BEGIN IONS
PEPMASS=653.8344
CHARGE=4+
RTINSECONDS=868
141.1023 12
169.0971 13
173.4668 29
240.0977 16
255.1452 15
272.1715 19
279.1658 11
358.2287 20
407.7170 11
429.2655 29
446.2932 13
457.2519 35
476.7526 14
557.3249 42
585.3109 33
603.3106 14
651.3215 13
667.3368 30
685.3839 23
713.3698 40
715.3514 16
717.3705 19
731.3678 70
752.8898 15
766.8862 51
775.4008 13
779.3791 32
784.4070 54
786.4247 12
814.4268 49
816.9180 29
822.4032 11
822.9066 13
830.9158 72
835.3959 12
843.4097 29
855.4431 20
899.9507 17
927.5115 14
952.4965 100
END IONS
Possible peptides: unidentified

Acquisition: Biological source: Thermochaetoides thermophila. Conditions of this sample: strain: CGMCC 3.17990; material: mycelium; medium: CCM medium; time: 3 days growth; temperature: 30, 50 and 55 °C mixed in one TMT set; fraction: 4. Digestion was done with trypsin. The spectra come from Q Exactive Plus, and fragmentation was by HCD.